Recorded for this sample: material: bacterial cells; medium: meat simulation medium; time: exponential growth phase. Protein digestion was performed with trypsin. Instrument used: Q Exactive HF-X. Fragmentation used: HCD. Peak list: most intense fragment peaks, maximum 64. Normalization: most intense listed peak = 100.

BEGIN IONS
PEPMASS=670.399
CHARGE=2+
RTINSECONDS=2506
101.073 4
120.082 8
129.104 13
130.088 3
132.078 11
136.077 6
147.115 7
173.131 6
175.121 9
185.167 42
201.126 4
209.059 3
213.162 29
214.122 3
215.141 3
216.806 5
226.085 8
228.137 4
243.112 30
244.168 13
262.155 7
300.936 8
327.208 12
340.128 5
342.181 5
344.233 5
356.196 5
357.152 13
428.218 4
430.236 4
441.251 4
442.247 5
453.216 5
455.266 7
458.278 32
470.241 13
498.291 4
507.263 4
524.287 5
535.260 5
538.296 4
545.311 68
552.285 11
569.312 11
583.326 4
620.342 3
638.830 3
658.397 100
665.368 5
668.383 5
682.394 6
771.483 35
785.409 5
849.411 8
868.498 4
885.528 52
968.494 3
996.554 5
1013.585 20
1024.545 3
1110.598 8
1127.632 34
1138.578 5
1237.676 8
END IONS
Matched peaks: imm Q (101.073), int IS-CO (173.131), y1 (175.121), a2 (185.167), int IS (201.126), b2 (213.162), int VN (214.122), int NI (228.137), int NQ (243.112), y2 (262.155), b3 (327.208), int VNQ (342.181), int QNI (356.196), y4-NH3 (441.251), b4 (455.266), y4 (458.278), int NQNI (470.241), y9-H2O^2+ (498.291), y5 (545.311), b5-NH3 (552.285), b5 (569.312), y6 (658.397), b6-NH3 (665.368), b6 (682.394), y7 (771.483), y8-NH3 (868.498), y8 (885.528), y9-NH3 (996.554), y9 (1013.585), y10-NH3 (1110.598), y10 (1127.632)
Suggested sequence: IVNQNIISPVSR (prob. 99%)
Mods: none
Formula: C58H102N18O18
Explained intensity: 75%
Bond coverage: 9 of 11
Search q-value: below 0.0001
Source protein: Cytochrome B (KIJ07_03215, A0ABS7V287)
Organism: Leuconostoc gelidum
Order taken from the database: I1-V2, P9-V10